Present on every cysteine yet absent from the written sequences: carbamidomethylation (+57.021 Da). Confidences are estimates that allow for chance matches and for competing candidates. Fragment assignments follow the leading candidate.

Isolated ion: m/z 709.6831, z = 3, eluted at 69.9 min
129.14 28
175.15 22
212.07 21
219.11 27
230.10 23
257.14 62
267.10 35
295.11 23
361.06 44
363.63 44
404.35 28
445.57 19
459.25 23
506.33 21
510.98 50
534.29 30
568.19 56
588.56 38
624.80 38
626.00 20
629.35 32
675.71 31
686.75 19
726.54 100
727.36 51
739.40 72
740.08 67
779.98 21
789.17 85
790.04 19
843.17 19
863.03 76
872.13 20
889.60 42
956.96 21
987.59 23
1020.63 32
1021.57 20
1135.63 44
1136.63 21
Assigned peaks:
175.15	y1 +R
629.35	y6
726.54	y7 +P
889.60	y8 +Y
445.57	y8^2+
1020.63	y9 +M
510.98	y9^2+
1135.63	y10 +N[+0.9840]
568.19	y10^2+
675.71	y12^2+ +TL
739.40	y14^2+ +GA
789.17	y15^2+ +V
129.14	b2 +AG
257.14	b3 +Q
404.35	b4 +F
779.98	y15-H2O^2+
534.29	b5-NH3
624.80	y11^2+ or y17^3+
727.36	y7 iso1
1021.57	y9 iso1
1136.63	y10 iso1
Shortlist:
  AGQFFVGATLN[+0.9840]MYPGPKGDR	0.98
PTMs: deamidation on N11; Chemical formula: C96H143N25O28S; Error: +0.9 ppm; Intensity explained: 60%; Residues whose order the peaks leave open: A1-G2, G7-A8, T9-L10, G15-D19

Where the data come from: Sample: Methylorubrum extorquens PA1. Cleavage enzyme: trypsin. Fragmentation by HCD; spectra measured on Orbitrap Fusion. Expect fragment mass errors of up to 0.5 m/z.